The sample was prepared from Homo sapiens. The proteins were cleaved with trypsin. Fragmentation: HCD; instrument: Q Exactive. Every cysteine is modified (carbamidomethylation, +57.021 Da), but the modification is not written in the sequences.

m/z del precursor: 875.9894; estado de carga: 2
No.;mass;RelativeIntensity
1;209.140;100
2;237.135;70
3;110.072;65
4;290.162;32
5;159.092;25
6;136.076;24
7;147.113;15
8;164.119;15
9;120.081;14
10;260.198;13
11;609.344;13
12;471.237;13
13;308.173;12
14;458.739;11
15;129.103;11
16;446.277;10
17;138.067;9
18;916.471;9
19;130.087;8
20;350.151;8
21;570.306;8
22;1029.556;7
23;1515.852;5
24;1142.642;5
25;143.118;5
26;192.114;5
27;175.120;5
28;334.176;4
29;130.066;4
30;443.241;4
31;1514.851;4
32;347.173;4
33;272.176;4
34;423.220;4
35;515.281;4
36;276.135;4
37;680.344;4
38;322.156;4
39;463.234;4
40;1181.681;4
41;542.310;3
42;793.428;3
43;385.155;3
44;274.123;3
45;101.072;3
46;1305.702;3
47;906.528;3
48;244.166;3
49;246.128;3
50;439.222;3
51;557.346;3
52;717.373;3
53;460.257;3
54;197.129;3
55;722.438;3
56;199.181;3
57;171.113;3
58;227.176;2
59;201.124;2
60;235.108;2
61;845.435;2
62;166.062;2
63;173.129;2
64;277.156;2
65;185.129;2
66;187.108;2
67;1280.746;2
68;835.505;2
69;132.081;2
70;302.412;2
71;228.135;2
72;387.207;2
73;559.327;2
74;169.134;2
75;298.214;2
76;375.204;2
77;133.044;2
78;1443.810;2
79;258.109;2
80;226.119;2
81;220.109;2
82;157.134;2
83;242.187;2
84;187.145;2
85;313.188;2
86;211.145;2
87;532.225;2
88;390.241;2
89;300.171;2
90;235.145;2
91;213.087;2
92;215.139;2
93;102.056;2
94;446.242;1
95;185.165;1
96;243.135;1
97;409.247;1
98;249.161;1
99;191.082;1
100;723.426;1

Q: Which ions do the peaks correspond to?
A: 147.113 = y1+ +K; 260.198 = y2+ +I; 446.277 = y3+ +W; 609.344 = y4+ +Y; 835.505 = y6+ +LI; 1181.681 = y9+ +FQA; 1280.746 = y10+ +V; 1443.810 = y11+ +Y; 1514.851 = y12+ +A; 237.135 = b2+ +HV; 308.173 = b3+ +A; 471.237 = b4+ +Y; 570.306 = b5+ +V; 717.373 = b6+ +F; 845.435 = b7+ +Q; 423.220 = b7++; 916.471 = b8+ +A; 458.739 = b8++; 1029.556 = b9+ +L; 515.281 = b9++; 1142.642 = b10+ +I; 1305.702 = b11+ +Y; 129.103 = y1-H2O+; 130.087 = y1-NH3+; 242.187 = y2-H2O+; 290.162 = b3-H2O+; 209.140 = a2+; 443.241 = a4+; 542.310 = a5+; 143.118 = VA-CO internal; 157.134 = AL-CO internal; 171.113 = VA internal; 185.129 = AL internal; 199.181 = LI-CO internal; 227.176 = LI internal; 235.108 = AY internal; 249.161 = IY-CO internal; 272.176 = WI-CO internal; 276.135 = FQ internal; 277.156 = IY internal; 298.214 = ALI internal; 300.171 = WI internal; 313.188 = QAL internal; 322.156 = YW-CO internal; 334.176 = VAY internal; 347.173 = FQA internal; 350.151 = YW internal; 375.204 = VFQ internal; 390.241 = LIY internal; 446.242 = VFQA internal; 460.257 = FQAL internal; 463.234 = IYW internal; 101.072 = Imm-Q; 110.072 = Imm-H; 120.081 = Imm-F; 136.076 = Imm-Y; 159.092 = Imm-W; 1515.852 = y12+ isotope

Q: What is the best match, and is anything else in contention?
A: HVAYVFQALIYWIK
Certainty: firm, 99%

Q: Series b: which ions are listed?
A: b2, b3, b4, b5, b6, b7, b8, b9, b10 and b11.

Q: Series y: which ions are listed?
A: y1, y2, y3, y4, y6, y9, y10, y11 and y12.

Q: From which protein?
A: E3 ubiquitin-protein ligase UBR5 (UBR5, O95071), residues 1946 to 1959.